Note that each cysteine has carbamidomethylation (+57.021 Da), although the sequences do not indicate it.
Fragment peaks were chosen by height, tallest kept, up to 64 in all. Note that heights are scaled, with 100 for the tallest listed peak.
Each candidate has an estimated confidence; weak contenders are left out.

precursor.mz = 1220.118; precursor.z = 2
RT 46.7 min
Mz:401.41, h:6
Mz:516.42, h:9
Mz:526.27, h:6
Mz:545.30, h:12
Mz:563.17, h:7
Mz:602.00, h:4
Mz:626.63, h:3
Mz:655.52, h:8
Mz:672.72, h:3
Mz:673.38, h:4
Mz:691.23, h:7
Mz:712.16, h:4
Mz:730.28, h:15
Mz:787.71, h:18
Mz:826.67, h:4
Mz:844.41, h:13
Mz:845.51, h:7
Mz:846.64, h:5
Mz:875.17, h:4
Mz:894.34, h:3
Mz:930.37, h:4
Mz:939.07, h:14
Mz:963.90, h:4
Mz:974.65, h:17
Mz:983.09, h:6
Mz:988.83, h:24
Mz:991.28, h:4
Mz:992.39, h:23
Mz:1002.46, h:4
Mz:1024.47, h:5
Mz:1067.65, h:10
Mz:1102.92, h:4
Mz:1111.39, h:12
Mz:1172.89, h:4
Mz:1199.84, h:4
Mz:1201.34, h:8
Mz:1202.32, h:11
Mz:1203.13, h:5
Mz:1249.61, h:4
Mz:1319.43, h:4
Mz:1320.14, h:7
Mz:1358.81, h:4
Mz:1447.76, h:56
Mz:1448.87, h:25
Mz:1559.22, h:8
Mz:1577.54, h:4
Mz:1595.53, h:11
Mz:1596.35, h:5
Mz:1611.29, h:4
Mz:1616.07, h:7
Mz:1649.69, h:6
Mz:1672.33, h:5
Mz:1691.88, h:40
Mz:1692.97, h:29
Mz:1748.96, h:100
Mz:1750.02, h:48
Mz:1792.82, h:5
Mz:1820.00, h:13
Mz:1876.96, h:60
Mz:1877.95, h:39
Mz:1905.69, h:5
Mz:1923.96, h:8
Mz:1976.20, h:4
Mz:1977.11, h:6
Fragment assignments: y16 1748.96, y18 1876.96, y13 1447.76, y16 13C 1750.02, y15 1691.88, y18 13C 1877.95, y15 13C 1692.97, y13 13C 1448.87, y19++ 988.83, b11 992.39, y7 787.71, b11-H2O or y9-NH3 974.65, b9-H2O or y6 730.28, y18++ 939.07, y8 844.41, y17 1820.00, b6-H2O 545.30, y22++ 1111.39, b16 1595.53, y21++ 1067.65, y4 516.42, b20 1923.96, b6 563.17, b8 691.23, y3 401.41, b16 13C 1596.35, b19-H2O 1792.82, y19 1976.20, b8-H2O 673.38, y11 1249.61, y16++ 875.17
Putative peptide: AFSSAVGAGPFPTEEFGGTIDILR (almost certain, 99%)
Mods: none | Elemental formula: C111H167N27O35 | Monoisotopic mass: 2438.2118 Da | Organism: Acetobacterium wieringae | Observed mass: 2438.221 Da | Order not shown by the fragments: A1-F2, S4-A5, P10-F11, P12-T13, E14-F16, G18-I20, I22-R24

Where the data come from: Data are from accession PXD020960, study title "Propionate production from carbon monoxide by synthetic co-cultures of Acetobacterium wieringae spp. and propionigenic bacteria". Organisms in this study: Acetobacterium wieringae and Anaerotignum neopropionicum DSM 3847. Sample conditions: strain: Acetobacterium wieringae strain JM + Anaerotignum neopropionicum DSM 3847; material: cell pellet; treatment: carbon monoxide with 20 mM acetate; medium: basal medium with 1 mM formate, 0.1 g/L yeast extract, 20 mM acetate, CO/N2/CO2 (50:30:20) headspace; time: day 4; extract: SDS lysate, in-gel trypsin digest; fraction: gel slice 2. Enzyme used for proteolysis: trypsin. Spectra were recorded on LTQ Orbitrap using CID fragmentation. Fragment masses are of low resolution, good to about 0.5 m/z.